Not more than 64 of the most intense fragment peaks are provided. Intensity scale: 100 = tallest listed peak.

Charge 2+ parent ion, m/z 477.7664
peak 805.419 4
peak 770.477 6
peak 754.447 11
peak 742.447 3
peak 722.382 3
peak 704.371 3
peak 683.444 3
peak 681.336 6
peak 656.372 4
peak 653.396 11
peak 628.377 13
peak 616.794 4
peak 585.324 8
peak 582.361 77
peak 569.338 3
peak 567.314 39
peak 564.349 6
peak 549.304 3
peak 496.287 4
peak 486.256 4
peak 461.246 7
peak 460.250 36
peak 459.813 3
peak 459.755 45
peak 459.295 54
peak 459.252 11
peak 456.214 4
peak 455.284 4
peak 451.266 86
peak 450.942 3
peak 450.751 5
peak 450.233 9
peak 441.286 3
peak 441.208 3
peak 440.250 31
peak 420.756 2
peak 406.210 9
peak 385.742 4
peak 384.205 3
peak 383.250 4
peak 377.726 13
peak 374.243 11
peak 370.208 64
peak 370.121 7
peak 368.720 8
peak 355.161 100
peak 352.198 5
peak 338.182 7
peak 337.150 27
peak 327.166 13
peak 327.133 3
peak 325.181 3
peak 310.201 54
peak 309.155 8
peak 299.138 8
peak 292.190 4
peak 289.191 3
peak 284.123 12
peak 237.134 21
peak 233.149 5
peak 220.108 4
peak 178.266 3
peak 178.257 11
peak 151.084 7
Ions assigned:
  233.149 y2
  370.208 y3
  582.361 y5
  653.396 y6
  754.447 y7
  377.726 y7++
  486.256 b5
  585.324 b6
  722.382 b7
  352.198 y3-H2O
  451.266 y4-H2O
  564.349 y5-H2O
  368.720 y7-H2O++
  284.123 b3-H2O
  355.161 b4-H2O
  567.314 b6-H2O
  704.371 b7-H2O
  805.419 b8-H2O
  237.134 internal VH
  338.182 internal VHT
Best candidate: EATALVHTL (99%)
Formula: C42H71N11O14; Calculated monoisotopic mass: 953.5182 Da; Cleavages seen: 6 of 8; Protein's organism: Homo sapiens; Neutral mass: 953.518 Da

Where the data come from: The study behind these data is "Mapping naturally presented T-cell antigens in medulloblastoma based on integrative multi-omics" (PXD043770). The sample comes from Homo sapiens. Conditions of this sample: material: brain tumor tissue; clinical group: medulloblastoma; extract: HLA class I immunoprecipitation (W6/32). The spectra come from peptides that were not subjected to protease digestion. Fragmentation by CID; spectra measured on Orbitrap Fusion Lumos.